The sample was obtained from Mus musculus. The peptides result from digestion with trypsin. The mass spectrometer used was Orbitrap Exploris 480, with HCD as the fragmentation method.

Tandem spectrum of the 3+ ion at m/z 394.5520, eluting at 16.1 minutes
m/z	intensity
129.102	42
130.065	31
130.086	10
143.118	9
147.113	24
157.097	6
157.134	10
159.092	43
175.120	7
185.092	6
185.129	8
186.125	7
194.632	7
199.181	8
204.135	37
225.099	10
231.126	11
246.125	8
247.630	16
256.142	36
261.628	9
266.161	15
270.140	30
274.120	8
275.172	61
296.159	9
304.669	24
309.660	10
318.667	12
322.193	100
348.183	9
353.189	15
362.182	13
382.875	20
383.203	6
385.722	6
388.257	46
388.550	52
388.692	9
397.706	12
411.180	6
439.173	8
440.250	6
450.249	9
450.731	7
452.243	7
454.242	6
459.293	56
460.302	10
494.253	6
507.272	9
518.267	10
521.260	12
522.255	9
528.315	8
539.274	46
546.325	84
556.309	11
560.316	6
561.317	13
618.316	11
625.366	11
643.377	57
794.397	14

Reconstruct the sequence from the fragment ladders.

The precursor at m/z 394.5520, charge 3+, has a neutral mass of 1180.634 Da.

From the C-terminus, the y series, with water plus one proton (19.018) as its origin:
y1 147.113: +128.095 = K
y2 204.135: +57.022 = G
y3 275.172: +71.037 = A
y4 388.257: +113.085 = L/I
y5 459.293: +71.036 = A
y6 546.325: +87.032 = S
y7 643.377: +97.052 = P
Difference between MH+ and the last y ion: 538.26 = an open gap

The b-ion series, read from the N-terminus, with a start of 1.007 (one proton):
b2 266.161: +265.154 = a gap that may be H + K (this step gives no order)
b4 539.274: +273.113 = a gap that may be C(+57.02) + L/I, or S + W (this step gives no order)
b 794.397: +255.123 = an open gap

Combined: (265.154 Da)(273.113 Da)PSALAGK. These steps give only the mass of each gap. L stands for leucine or isoleucine, which have the same mass.

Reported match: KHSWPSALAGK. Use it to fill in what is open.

Gap 265.154 -> KH (265.154)
Gap 273.113 -> SW (273.111)
Total: 1180.635 Da calculated, 1180.634 Da from the precursor.

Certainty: 0.99
Peak assignments: y1-18 129.102 | y1-17 130.086 | y1 147.113 | internal PS-28 157.097 | internal AL-28 157.134 | imm W 159.092 | internal PS 185.092 | internal AL 185.129 | y2-18 186.125 | y4^2 194.632 | y2 204.135 | internal HS 225.099 | internal SW-28 246.125 | b4-17^2 261.628 | b2 266.161 | b4^2 270.140 | internal SW 274.120 | y3 275.172 | b5-18^2 309.660 | b5^2 318.667 | y7^2 322.193 | b6^2 362.182 | y4 388.257 | prec-18^3 388.550 | b7-18^2 388.692 | b7^2 397.706 | internal HSW 411.180 | internal PSALA 440.250 | b8^2 454.242 | y5 459.293 | b10^2 518.267 | b4-18 521.260 | y6-18 528.315 | b4 539.274 | y6 546.325 | b5-18 618.316 | y7-18 625.366 | y7 643.377 | b7 794.397